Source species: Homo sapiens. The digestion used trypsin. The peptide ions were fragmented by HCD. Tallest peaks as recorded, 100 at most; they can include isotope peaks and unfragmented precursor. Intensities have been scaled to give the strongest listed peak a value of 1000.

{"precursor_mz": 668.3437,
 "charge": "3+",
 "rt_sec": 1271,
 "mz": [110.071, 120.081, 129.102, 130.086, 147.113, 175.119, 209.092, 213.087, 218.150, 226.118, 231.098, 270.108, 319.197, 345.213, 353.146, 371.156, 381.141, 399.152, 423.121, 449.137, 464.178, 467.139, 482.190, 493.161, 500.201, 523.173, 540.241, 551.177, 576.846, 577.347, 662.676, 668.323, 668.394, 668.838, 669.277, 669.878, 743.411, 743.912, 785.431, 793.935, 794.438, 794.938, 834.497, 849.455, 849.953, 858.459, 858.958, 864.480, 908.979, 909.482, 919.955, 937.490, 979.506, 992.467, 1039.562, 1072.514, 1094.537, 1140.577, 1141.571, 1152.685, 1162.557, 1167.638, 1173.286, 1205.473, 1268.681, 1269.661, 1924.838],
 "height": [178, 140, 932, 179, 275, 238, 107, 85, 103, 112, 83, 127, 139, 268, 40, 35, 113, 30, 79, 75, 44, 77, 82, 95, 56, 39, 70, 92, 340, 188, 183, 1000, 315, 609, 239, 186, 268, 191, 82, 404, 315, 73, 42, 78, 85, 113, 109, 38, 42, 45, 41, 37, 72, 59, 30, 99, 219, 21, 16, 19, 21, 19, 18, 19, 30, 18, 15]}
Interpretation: EGTETFADHREGILKTAK
Chance of being right: 0.99
Other possibilities: none
Modifications: none
Formula: C86H139N25O30
Monoisotopic mass: 2002.0120 Da
Explained intensity: 49%
From protein: Talin-1 (TLN1, Q9Y490)
Position in protein: 2007-2024
Peak identities:
y1-H2O 129.102
y14^2 793.935
y10^2 576.846
y14^2 M+1 794.438
y1 147.113
y13^2 743.411
y13^2 M+1 743.912
y10^2 M+1 577.347
y1-NH3 130.086
H immonium 110.071
F immonium 120.081
y3 319.197
b3-H2O 270.108
y15^2 858.459
y15^2 M+1 858.958
y2 218.150
internal-TE-H2O 213.087
y15-H2O^2 M+1 849.953
internal-TE 231.098
y15-H2O^2 849.455
y14^2 M+2 794.938
b5-H2O 500.201
y16^2 M+1 909.482
y16^2 908.979
b17-H2O^2 919.955
y17^2 937.490
b4-H2O 399.152
y10 1152.685